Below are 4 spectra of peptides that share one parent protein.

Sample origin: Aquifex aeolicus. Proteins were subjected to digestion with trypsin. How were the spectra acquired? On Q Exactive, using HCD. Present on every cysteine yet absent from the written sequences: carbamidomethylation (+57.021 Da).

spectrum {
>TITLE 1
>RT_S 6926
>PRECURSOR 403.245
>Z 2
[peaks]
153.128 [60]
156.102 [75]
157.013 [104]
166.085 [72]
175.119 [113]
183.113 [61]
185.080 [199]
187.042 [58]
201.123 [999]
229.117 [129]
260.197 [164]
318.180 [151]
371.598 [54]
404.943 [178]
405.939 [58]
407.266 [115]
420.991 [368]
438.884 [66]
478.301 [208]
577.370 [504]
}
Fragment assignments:
* 201.123 = a2
* 577.370 = y5
* 478.301 = y4
* 260.197 = y2
* 318.180 = internal VAF
* 229.117 = b2
* 407.266 = y3
Rank 1: DIVAFLK
Est. probability: 99%

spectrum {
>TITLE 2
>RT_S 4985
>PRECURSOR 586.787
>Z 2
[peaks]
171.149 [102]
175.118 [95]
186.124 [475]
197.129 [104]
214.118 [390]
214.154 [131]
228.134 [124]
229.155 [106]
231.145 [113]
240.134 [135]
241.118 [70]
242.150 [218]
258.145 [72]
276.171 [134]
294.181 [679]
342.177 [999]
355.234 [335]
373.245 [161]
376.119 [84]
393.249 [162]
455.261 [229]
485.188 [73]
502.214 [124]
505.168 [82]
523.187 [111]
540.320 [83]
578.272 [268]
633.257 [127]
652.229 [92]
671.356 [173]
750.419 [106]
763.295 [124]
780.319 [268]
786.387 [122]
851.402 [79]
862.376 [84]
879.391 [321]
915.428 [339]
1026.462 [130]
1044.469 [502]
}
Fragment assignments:
* 294.181 = y2
* 1044.469 = y8
* 915.428 = y7
* 879.391 = b7
* 578.272 = precursor-NH3 2+
* 780.319 = b6
* 671.356 = y5
* 393.249 = y3
* 240.134 = b2-H2O
* 276.171 = y2-H2O
* 1026.462 = b8
* 633.257 = b5
* 763.295 = b6-NH3
* 502.214 = b4
* 786.387 = y6
* 523.187 = internal EDMF
* 376.119 = internal EDM
* 540.320 = y4
* 851.402 = a7
* 485.188 = b4-NH3
* 258.145 = b2
* 241.118 = b2-NH3
Rank 1: KEEDMFVFK
Est. probability: 99%

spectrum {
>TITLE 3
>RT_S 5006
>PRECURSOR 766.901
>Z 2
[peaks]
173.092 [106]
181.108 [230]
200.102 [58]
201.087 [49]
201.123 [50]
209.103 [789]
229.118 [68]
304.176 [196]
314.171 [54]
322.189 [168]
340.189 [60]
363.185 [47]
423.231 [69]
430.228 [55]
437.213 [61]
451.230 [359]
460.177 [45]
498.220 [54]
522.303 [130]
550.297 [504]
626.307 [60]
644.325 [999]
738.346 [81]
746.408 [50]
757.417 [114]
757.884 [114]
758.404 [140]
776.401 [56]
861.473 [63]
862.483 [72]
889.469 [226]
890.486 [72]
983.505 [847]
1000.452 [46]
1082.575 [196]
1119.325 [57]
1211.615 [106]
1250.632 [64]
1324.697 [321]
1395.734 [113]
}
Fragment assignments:
* 644.325 = y6
* 983.505 = y9
* 209.103 = b2
* 550.297 = b5
* 451.230 = b4
* 1324.697 = y12
* 181.108 = a2
* 889.469 = b8
* 304.176 = b3-H2O
* 1082.575 = y10
* 322.189 = b3
* 522.303 = a5
* 757.417 = y7
* 1395.734 = y13
* 1211.615 = y11
* 423.231 = a4
* 229.118 = internal EV
* 626.307 = y6-H2O
* 340.189 = internal PEL
* 776.401 = b7
* 314.171 = internal ALE
* 498.220 = internal PPSTD
* 201.123 = internal EV-CO
* 363.185 = y3
Rank 1: HALEVPELPPSTDK
Est. probability: 99%

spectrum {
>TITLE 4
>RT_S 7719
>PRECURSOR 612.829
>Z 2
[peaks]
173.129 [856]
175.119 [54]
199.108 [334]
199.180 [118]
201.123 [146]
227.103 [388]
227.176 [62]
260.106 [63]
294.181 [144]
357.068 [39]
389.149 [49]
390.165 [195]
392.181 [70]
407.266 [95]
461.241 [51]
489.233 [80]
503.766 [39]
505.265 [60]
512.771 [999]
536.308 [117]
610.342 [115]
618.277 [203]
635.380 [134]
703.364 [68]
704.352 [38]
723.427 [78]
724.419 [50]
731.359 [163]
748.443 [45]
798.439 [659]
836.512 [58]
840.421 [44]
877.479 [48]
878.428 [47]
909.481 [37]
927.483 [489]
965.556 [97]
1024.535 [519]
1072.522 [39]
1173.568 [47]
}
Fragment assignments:
* 512.771 = y8 2+
* 173.129 = a2
* 798.439 = y6
* 1024.535 = y8
* 927.483 = y7
* 227.103 = internal PE
* 199.108 = internal PE-CO
* 618.277 = internal PEYVE
* 390.165 = internal PEY
* 731.359 = internal PEYVEL
* 201.123 = b2
* 294.181 = y2
* 635.380 = y5
* 536.308 = y4
* 407.266 = y3
* 489.233 = internal PEYV
* 392.181 = internal EYV
* 505.265 = internal YVEL
* 503.766 = y8-H2O 2+
Rank 1: SIPEYVELFK
Est. probability: 99%

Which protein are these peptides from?
Cytochrome c peroxidase (cpx, O66533).

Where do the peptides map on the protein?
SIPEYVELFK (150-159), KEEDMFVFK (268-276), DIVAFLK (321-327), HALEVPELPPSTDK (336-349).

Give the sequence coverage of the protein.
Covered: 40 of 355 residues = 11%.